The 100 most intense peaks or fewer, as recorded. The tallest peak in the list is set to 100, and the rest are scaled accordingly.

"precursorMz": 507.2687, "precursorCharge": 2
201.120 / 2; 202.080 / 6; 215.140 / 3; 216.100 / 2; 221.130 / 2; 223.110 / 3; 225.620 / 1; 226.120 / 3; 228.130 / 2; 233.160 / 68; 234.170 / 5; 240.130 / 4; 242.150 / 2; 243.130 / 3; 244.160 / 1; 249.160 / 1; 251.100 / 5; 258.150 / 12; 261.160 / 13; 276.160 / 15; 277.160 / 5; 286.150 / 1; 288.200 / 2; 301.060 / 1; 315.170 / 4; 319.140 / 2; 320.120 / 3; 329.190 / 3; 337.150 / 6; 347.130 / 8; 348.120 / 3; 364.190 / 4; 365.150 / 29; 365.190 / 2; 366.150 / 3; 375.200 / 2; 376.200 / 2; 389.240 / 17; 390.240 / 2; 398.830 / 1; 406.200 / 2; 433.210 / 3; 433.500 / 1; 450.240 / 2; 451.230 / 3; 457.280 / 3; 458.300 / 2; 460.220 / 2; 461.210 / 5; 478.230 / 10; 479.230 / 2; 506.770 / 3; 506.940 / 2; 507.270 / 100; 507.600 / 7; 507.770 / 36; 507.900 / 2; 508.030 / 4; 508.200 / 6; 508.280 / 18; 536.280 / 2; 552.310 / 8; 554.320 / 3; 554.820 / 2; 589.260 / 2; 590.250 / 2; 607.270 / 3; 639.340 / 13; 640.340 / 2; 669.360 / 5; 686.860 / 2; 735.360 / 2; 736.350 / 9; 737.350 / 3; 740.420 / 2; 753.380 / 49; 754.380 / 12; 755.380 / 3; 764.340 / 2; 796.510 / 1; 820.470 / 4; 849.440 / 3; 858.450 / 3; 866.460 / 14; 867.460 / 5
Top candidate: FLNSYLEK
How sure: 99%
Competing matches: none found
Error: -0.1 ppm
Bonds covered: 6 of 7
Protein: L-gulonolactone oxidase (Gulo, P10867)
Residues whose order the peaks leave open: E7-K8
Peak labels: 507.27 [prec++]; 753.38 [y6+]; 507.77 [prec++ isotope]; 389.24 [y3+]; 276.16 [y2+]; 866.46 [y7+]; 639.34 [y5+]; 261.16 [b2+]; 258.15 [y2-H2O+]; 754.38 [y6+ isotope]; 478.23 [int LNSY]; 736.35 [y6-NH3+]; 552.31 [y4+]; 867.46 [y7+ isotope]; 364.19 [int SYL]; 849.44 [y7-NH3+]; 755.38 [y6+ 2nd isotope]; 737.35 [y6-NH3+ isotope]; 735.36 [y6-H2O+]; 479.23 [int LNSY isotope]; 375.20 [b3+]; 640.34 [y5+ isotope]; 390.24 [y3+ isotope]; 406.20 [int YLE]

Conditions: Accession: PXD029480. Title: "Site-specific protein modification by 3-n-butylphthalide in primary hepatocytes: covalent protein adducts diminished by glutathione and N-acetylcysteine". Source species: Rattus norvegicus. Peptides were produced with trypsin as the protease. The experiment used Q Exactive HF-X as its mass spectrometer.